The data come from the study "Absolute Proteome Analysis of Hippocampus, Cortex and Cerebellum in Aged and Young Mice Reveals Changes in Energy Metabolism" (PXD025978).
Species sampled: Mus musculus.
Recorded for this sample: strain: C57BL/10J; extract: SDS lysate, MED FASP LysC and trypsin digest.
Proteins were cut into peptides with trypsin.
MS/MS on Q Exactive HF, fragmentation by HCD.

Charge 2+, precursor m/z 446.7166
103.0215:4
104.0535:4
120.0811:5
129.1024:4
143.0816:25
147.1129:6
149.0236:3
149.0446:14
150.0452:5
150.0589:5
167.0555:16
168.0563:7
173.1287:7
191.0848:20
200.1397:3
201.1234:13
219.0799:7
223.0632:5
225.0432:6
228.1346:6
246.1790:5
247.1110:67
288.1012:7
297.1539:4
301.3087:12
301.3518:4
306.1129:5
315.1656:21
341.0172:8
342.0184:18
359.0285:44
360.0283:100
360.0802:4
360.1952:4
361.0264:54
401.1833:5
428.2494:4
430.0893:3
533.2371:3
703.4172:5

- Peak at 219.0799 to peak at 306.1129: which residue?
  The spacing comes out at 87.0330. That corresponds to serine (S), residue mass 87.0320.

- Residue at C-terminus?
  Methionine, i.e. M.

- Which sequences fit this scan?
  SMSINLPM
Match confidence: 0.98
Other contenders: none close

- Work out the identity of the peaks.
  150.06 = y1 | 247.11 = y2 | 360.20 = y3 | 219.08 = b2 | 306.11 = b3 | 533.24 = b5 | 288.10 = b3-H2O | 401.18 = b4-H2O | 191.08 = a2 | 297.15 = int(SIN-H2O) | 315.17 = int(SIN) | 428.25 = int(SINL) | 104.05 = immonium M

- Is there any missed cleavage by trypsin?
  The peptide contains none.

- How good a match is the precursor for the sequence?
  Error in ppm: -0.9 (calculated m/z 446.7170).